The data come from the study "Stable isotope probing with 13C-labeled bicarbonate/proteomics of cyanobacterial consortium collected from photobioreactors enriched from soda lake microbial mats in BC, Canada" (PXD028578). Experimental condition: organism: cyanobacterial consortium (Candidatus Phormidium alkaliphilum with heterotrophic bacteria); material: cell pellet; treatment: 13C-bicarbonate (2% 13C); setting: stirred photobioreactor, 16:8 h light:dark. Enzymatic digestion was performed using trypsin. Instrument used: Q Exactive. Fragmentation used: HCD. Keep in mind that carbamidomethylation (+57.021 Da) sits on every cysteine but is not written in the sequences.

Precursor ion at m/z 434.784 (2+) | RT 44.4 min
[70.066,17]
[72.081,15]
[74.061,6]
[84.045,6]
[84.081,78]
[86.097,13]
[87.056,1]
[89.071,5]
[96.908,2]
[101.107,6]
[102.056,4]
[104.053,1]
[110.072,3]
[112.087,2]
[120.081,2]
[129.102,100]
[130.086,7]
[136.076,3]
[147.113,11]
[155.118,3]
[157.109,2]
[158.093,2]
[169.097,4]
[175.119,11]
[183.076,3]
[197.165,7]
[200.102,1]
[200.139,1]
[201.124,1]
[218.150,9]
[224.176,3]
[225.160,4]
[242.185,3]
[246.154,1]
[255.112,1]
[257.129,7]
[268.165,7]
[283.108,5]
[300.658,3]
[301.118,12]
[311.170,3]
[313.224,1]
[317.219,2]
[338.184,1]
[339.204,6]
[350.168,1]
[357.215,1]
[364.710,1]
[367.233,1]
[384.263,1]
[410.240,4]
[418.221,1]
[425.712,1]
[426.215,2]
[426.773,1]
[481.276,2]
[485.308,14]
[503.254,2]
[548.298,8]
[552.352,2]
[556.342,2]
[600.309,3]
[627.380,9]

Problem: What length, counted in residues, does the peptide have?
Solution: A total of 9 residues.

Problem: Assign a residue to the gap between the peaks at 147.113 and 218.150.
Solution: The difference is 71.037, which corresponds to alanine (A), residue mass 71.037.

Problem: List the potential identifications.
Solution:
1) KLAAPAVAK, 99%

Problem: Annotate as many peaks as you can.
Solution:
| m/z | ion |
|---|---|
| 129.102 | y1-H2O |
| 84.081 | K-NH3 immonium |
| 70.066 | P immonium |
| 72.081 | V immonium |
| 485.308 | y5 |
| 86.097 | L/I immonium |
| 147.113 | y1 |
| 627.380 | y7 |
| 218.150 | y2 |
| 268.165 | b6-NH3++ |
| 130.086 | y1-NH3 |
| 101.107 | a1 |
| 339.204 | int(APAV) |
| 225.160 | b2-NH3 |
| 242.185 | b2 |
| 224.176 | b2-H2O |
| 311.170 | int(AAPA) |
| 556.342 | y6 |
| 552.352 | b6 |
| 317.219 | y3 |
| 200.139 | y2-H2O |
| 384.263 | b4 |
| 201.124 | y2-NH3 |
| 313.224 | b3 |
| 367.233 | b4-NH3 |

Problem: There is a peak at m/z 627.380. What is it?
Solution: m/z 627.380: y7, the last 7 residues (AAPAVAK), charge 1+.

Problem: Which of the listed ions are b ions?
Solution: b2, b3, b4 and b6.